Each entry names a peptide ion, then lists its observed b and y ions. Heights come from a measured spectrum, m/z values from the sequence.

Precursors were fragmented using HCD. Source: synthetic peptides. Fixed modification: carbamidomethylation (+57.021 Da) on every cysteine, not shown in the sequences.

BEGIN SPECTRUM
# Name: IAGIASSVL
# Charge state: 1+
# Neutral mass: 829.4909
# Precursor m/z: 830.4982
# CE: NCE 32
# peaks
132.102/1 <y1>;
185.128/19 <b2>;
231.170/8 <y2>;
242.150/100 <b3>;
318.202/2 <y3>;
355.234/27 <b4>;
405.234/2 <y4>;
426.271/16 <b5>;
476.271/3 <y5>;
513.303/5 <b6>;
600.335/5 <b7>;
699.404/4 <b8>;
717.414/1 <y8>
END SPECTRUM

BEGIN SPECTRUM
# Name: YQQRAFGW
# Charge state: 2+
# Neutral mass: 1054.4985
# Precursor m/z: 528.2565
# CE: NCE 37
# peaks
205.097/100 <y1>;
262.119/80 <y2>;
292.129/9 <b2>;
409.187/4 <y3>;
426.212/44 <b7^2+>;
576.289/10 <b4>;
636.325/33 <y5>;
647.326/9 <b5>;
764.384/76 <y6>;
794.394/7 <b6>;
851.416/15 <b7>
END SPECTRUM

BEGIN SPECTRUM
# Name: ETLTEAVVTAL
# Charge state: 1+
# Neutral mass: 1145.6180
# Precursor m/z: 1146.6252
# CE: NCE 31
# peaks
231.098/27 <b2>;
344.182/22 <b3>;
445.229/36 <b4>;
574.272/23 <b5>;
645.309/100 <b6>;
744.377/77 <b7>
END SPECTRUM

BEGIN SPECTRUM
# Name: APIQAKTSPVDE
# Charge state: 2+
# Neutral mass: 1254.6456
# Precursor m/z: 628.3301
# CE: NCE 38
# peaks
148.060/43 <y1>;
169.097/100 <b2>;
263.087/59 <y2>;
282.181/17 <b3>;
410.240/36 <b4>;
459.209/44 <y4>;
481.277/15 <b5>;
546.241/11 <y5>;
554.803/2 <b11^2+>;
592.812/5 <y11^2+>;
609.372/7 <b6>;
710.420/6 <b7>;
775.383/15 <y7>;
797.452/15 <b8>;
846.420/24 <y8>;
894.504/3 <b9>;
974.479/16 <y9>;
993.573/5 <b10>;
1087.563/13 <y10>
END SPECTRUM

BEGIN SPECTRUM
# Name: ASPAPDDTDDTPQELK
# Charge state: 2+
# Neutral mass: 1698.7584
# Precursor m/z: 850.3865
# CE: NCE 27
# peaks
147.113/3 <y1>;
159.076/2 <b2>;
256.129/12 <b3>;
260.197/4 <y2>;
327.166/16 <b4>;
389.239/1 <y3>;
614.351/10 <y5>;
687.307/100 <y12^2+>;
715.398/8 <y6>;
722.826/7 <y13^2+>;
771.352/91 <y14^2+>;
814.868/8 <y15^2+>;
830.425/4 <y7>;
945.452/4 <y8>;
1046.500/5 <y9>;
1161.527/4 <y10>;
1276.554/4 <y11>;
1373.607/44 <y12>;
1444.644/4 <y13>;
1541.697/2 <y14>
END SPECTRUM